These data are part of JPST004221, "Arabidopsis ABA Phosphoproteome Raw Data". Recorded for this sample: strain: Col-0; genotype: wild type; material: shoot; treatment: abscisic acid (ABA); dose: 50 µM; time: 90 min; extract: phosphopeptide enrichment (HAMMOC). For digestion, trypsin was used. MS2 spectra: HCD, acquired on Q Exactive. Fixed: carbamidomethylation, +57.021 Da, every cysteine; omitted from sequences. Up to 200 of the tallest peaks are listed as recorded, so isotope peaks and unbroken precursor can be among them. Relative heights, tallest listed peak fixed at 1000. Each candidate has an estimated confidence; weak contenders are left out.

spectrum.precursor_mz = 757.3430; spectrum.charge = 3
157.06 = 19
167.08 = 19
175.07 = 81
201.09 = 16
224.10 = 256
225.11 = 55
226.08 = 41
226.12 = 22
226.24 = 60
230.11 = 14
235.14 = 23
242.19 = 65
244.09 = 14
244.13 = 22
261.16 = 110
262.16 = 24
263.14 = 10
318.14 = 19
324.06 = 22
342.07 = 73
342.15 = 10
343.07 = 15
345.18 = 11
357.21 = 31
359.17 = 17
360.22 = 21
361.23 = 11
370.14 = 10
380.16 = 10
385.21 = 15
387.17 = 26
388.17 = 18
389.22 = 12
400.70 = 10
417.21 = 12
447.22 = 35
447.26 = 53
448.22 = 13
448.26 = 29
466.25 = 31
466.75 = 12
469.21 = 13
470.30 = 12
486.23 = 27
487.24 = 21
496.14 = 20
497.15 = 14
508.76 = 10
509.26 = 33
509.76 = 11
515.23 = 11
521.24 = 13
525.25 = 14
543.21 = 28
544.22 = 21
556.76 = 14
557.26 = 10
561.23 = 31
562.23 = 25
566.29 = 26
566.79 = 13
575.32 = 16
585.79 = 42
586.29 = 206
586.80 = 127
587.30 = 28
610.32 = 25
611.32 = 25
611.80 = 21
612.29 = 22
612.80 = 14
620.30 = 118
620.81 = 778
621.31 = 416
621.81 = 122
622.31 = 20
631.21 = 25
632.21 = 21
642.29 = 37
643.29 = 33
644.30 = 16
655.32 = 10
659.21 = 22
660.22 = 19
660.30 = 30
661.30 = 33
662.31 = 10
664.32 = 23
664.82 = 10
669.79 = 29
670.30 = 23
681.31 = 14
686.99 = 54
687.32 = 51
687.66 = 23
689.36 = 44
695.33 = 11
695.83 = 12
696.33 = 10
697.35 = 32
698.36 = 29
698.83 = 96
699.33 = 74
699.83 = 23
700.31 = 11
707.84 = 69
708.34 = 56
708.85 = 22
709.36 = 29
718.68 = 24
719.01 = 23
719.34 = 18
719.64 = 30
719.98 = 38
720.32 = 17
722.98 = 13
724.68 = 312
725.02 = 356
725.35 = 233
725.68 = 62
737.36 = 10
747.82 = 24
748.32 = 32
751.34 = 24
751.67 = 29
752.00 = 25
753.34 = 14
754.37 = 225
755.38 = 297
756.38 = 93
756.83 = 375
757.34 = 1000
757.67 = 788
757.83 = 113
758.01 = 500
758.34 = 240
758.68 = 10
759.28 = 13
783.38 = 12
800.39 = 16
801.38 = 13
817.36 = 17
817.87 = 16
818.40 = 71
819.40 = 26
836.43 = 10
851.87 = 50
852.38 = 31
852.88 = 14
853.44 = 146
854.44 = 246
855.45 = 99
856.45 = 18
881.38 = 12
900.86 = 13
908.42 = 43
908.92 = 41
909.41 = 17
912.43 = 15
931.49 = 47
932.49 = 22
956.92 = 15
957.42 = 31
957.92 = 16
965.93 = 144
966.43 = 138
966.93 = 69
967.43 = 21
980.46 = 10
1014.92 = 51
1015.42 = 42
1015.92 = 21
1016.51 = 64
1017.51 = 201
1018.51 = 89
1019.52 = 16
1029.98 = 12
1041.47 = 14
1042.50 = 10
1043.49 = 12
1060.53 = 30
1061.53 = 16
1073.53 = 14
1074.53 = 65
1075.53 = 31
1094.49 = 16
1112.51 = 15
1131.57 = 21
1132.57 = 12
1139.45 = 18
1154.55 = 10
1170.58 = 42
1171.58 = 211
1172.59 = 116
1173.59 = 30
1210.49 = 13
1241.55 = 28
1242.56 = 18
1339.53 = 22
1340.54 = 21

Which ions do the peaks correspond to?
447.22 y4; 575.32 y5; 689.36 y6; 345.18 y6^2+; 818.40 y7; 931.49 y8; 466.25 y8^2+; 1060.53 y9; 1131.57 y10; 566.29 y10^2+; 695.33 y12^2+; 817.36 y14^2+; 900.86 y15^2+; 1014.92 y17^2+; 719.64 y18^3+; 242.19 b2; 357.21 b3; 470.30 b4; 881.38 b7; 1139.45 b9; 1210.49 b10; 1339.53 b11; 800.39 y7-H2O; 801.38 y7-NH3; 400.70 y7-H2O^2+; 1043.49 y9-NH3; 851.87 y15-H3PO4^2+; 908.42 y16-H3PO4^2+; 965.93 y17-H3PO4^2+; 1029.98 y18-H3PO4^2+; 748.32 b6-H2O; 783.38 b7-H3PO4; 912.43 b8-H3PO4; 1041.47 b9-H3PO4; 521.24 b9-H3PO4^2+; 561.23 b9-H2O^2+; 1112.51 b10-H3PO4; 556.76 b10-H3PO4^2+; 1241.55 b11-H3PO4; 724.68 precursor-H3PO4^3+; 751.34 precursor-H2O^3+; 757.34 precursor^3+; 448.22 y4 13C; 466.75 y8^2+ 13C; 557.26 b10-H3PO4^2+ 13C; 566.79 y10^2+ 13C; 695.83 y12^2+ 13C; 719.98 y18^3+ 13C; 720.32 y18^3+ 13C2; 725.02 precursor-H3PO4^3+ 13C; 725.35 precursor-H3PO4^3+ 13C2; 725.68 precursor-H3PO4^3+ 13C3; 751.67 precursor-H2O^3+ 13C; 752.00 precursor-H2O^3+ 13C2; 757.67 precursor^3+ 13C; 758.01 precursor^3+ 13C2; 758.34 precursor^3+ 13C3; 817.87 y14^2+ 13C; 819.40 y7 13C; 852.38 y15-H3PO4^2+ 13C; 852.88 y15-H3PO4^2+ 13C2; 908.92 y16-H3PO4^2+ 13C; 909.41 y16-H3PO4^2+ 13C2; 932.49 y8 13C; 966.43 y17-H3PO4^2+ 13C; 966.93 y17-H3PO4^2+ 13C2; 967.43 y17-H3PO4^2+ 13C3; 1015.42 y17^2+ 13C; 1015.92 y17^2+ 13C2; 1061.53 y9 13C; 1132.57 y10 13C; 1242.56 b11-H3PO4 13C; 1340.54 b11 13C

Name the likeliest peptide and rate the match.
LKDLS(ph)EDEEAEIENKGNEK, highly likely, 95%